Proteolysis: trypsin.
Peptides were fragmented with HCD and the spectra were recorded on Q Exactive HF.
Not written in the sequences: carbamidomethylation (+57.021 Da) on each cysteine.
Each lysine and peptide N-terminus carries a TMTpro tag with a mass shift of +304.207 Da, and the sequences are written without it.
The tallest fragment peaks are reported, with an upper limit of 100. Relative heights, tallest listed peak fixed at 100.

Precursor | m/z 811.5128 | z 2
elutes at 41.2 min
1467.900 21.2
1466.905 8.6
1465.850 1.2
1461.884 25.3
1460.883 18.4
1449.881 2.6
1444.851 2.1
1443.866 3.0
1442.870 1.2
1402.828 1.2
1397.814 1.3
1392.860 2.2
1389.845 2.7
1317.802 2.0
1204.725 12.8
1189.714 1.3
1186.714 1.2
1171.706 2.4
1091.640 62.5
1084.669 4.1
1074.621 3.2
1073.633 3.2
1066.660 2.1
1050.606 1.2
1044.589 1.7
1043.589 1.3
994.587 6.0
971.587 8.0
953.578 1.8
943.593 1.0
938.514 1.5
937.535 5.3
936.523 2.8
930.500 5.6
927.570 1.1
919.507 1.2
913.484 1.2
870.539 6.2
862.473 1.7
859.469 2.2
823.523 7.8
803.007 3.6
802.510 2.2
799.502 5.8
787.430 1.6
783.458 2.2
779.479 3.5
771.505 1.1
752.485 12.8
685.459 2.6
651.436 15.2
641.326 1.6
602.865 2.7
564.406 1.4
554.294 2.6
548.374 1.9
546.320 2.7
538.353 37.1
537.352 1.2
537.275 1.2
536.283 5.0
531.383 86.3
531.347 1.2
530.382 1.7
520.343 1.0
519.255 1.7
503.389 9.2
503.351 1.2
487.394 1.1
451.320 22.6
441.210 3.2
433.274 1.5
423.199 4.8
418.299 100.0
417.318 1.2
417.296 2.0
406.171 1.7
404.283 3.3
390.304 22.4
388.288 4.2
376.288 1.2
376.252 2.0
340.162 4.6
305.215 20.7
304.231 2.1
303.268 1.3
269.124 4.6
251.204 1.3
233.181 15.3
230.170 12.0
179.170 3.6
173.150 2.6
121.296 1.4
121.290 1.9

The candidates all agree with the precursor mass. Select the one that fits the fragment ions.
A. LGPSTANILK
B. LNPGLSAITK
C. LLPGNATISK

Option C: LLPGNATISK. Ion types: b and y; matched: 6 for A, 7 for B and 18 for C.

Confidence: high
Ion assignments:
m/z 269.124: int(PGN)
m/z 305.215: whole tag
m/z 340.162: int(PGNA)
m/z 390.304: a1
m/z 418.299: b1
m/z 441.210: int(PGNAT)
m/z 451.320: y1
m/z 503.389: a2
m/z 520.343: y2-H2O
m/z 531.383: b2
m/z 538.353: y2
m/z 546.320: y8^2+
m/z 554.294: int(PGNATI)
m/z 602.865: y9^2+
m/z 651.436: y3
m/z 685.459: b4
m/z 752.485: y4
m/z 771.505: a5
m/z 799.502: b5
m/z 802.510: prec-H2O^2+
m/z 803.007: prec-H2O^2+ isotope
m/z 823.523: y5
m/z 870.539: b6
m/z 943.593: a7
m/z 953.578: b7-H2O
m/z 971.587: b7
m/z 994.587: y7
m/z 1066.660: b8-H2O
m/z 1073.633: y8-H2O
m/z 1074.621: y8-NH3
m/z 1084.669: b8
m/z 1091.640: y8
m/z 1171.706: b9
m/z 1186.714: y9-H2O
m/z 1204.725: y9